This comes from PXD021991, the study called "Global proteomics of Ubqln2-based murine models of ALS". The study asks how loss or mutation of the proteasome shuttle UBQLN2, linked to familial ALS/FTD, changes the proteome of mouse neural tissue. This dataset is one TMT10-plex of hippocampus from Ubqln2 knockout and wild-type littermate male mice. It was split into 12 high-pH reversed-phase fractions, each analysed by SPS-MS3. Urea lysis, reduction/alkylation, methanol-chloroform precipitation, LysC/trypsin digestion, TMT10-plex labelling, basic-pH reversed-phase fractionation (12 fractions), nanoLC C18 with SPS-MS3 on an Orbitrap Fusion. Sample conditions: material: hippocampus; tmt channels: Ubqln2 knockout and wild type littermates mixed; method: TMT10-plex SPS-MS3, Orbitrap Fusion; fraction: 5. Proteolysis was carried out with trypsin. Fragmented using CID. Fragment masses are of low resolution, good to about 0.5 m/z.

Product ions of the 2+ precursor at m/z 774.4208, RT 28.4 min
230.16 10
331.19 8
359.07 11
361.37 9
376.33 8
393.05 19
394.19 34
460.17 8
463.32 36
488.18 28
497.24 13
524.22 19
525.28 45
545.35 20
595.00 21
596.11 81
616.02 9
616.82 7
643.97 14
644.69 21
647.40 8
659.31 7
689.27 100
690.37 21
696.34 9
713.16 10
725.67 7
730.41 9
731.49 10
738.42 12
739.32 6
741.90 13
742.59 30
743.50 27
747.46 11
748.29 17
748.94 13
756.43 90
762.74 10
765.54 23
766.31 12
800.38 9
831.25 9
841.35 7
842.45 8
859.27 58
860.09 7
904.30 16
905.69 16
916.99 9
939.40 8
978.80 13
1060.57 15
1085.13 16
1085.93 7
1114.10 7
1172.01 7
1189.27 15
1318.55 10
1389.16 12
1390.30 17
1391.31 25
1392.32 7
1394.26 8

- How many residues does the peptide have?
  Residues: 10.

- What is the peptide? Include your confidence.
  (+229.16)-EEGVSQPESK(+229.16) 0.99

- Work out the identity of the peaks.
  331.19,a1
359.07,b1
376.33,y1
460.17,a2
463.32,y2
488.18,b2
545.35,b3
689.27,y4
690.37,y4 13C
713.16,b5-H2O
765.54,precursor-H2O 2+
800.38,y5-NH3
841.35,b6-H2O
842.45,b6-NH3
859.27,b6
860.09,b6 13C
904.30,y6
939.40,b7-NH3
1060.57,y8

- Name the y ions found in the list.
  y1, y2, y4, y6 and y8.

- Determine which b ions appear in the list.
  b1, b2, b3 and b6.

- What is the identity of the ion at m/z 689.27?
  Peak at m/z 689.27, assigned y4: the last 4 residues (PESK), charge 1+.

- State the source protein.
  AT-rich interactive domain-containing protein 1B (Arid1b, E9Q4N7, Mus musculus), residues 1038 to 1047.